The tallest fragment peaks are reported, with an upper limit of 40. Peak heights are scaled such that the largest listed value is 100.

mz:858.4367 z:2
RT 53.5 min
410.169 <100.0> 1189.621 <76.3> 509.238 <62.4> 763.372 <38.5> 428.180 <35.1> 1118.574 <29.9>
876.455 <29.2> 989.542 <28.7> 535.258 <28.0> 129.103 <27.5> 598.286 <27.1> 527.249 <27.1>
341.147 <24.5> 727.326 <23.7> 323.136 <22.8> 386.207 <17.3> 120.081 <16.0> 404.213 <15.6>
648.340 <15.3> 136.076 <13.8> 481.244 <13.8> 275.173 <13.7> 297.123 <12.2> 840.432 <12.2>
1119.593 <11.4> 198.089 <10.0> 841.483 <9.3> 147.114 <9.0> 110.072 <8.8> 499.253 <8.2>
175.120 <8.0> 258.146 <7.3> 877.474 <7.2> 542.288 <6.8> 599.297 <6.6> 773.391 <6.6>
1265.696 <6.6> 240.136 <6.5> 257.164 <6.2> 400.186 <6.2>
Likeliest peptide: [-17.0265]-QTQSVAELIDIMEQK
Assignment confidence: almost certain, 99%
Next best: none in contention
PTMs: cyclisation to pyroglutamate on the N-terminus; Calculated monoisotopic mass: 1714.8448 Da; Precursor mass error: +8.2 ppm; Share of listed intensity explained: 81%; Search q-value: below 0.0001; Protein match: Carbohydrate isomerase, KpsF/GutQ family (DVU_0160, Q72FQ3); Neutral mass: 1714.859 Da; Order taken from the database: Q1-Q3
Annotation:
y1 +K: 147.114
y2 +Q: 275.173
y3 +E: 404.213
y4 +M: 535.258
y5 +I: 648.340
y6 +D: 763.372
y7 +I: 876.455
y8 +L: 989.542
y9 +E: 1118.574
y10 +A: 1189.621
b3 +[-17.0265]-QTQ: 341.147
b4 +S: 428.180
b5 +V: 527.249
b6 +A: 598.286
b7 +E: 727.326
y1-H2O: 129.103
y2-H2O: 257.164
y2-NH3: 258.146
y3-H2O: 386.207
b3-H2O: 323.136
b4-H2O: 410.169
b5-H2O: 509.238
a4: 400.186
a5: 499.253

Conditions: Species in the dataset: Nitratidesulfovibrio vulgaris str. Hildenborough and Methanococcus maripaludis S2. Sample details: material: whole cells; medium: CCMA medium, anaerobic, 37 °C; time: stationary phase. Protease for the digest: trypsin. Precursors were fragmented using HCD; instrument: Orbitrap Exploris 480.